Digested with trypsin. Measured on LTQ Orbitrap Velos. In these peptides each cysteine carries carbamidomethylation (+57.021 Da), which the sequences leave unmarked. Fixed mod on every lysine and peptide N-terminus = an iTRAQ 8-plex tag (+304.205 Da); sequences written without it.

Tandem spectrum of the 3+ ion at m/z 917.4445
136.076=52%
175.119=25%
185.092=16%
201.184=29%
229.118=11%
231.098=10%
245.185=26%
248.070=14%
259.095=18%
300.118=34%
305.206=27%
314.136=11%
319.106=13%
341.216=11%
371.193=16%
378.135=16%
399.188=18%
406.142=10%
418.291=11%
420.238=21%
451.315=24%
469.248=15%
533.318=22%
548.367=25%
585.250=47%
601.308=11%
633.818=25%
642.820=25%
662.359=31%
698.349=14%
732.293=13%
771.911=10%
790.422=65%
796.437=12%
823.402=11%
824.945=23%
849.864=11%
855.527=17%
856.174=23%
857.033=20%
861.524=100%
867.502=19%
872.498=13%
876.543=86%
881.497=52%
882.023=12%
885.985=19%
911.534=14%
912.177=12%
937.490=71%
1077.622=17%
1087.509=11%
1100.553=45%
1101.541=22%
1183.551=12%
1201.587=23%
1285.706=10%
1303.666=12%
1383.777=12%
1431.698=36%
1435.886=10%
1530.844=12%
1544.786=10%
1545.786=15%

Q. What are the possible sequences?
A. DIEQFYTTEITEM[+15.9949]PSDVADLL
Posterior probability: 0.99

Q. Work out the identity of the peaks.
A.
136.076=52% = imm(Y)
175.119=25% = ?
185.092=16% = ?
201.184=29% = ?
229.118=11% = ?
231.098=10% = ?
245.185=26% = y2
248.070=14% = ?
259.095=18% = ?
300.118=34% = internal-PSD
305.206=27% = ?
314.136=11% = ?
319.106=13% = ?
341.216=11% = ?
371.193=16% = internal-IEQ
378.135=16% = ?
399.188=18% = internal-PSDV
406.142=10% = ?
418.291=11% = ?
420.238=21% = b1
451.315=24% = ?
469.248=15% = ?
533.318=22% = b2
548.367=25% = ?
585.250=47% = internal-PSDVAD
601.308=11% = ?
633.818=25% = ?
642.820=25% = ?
662.359=31% = b3
698.349=14% = ?
732.293=13% = ?
771.911=10% = ?
790.422=65% = b4
796.437=12% = ?
823.402=11% = ?
824.945=23% = ?
849.864=11% = ?
855.527=17% = ?
856.174=23% = ?
857.033=20% = ?
861.524=100% = ?
867.502=19% = ?
872.498=13% = ?
876.543=86% = ?
881.497=52% = ?
882.023=12% = ?
885.985=19% = ?
911.534=14% = ?
912.177=12% = ?
937.490=71% = b5
1077.622=17% = ?
1087.509=11% = y10-H2O
1100.553=45% = b6
1101.541=22% = ?
1183.551=12% = ?
1201.587=23% = b7
1285.706=10% = ?
1303.666=12% = ?
1383.777=12% = ?
1431.698=36% = b9
1435.886=10% = ?
1530.844=12% = ?
1544.786=10% = b10
1545.786=15% = b10 isotope

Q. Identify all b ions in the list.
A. b1, b2, b3, b4, b5, b6, b7, b9 and b10.

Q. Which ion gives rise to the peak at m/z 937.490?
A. The peak at m/z 937.490 is assigned to b5, which represents the first 5 residues (DIEQF), charge 1+.

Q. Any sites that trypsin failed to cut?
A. Zero missed sites.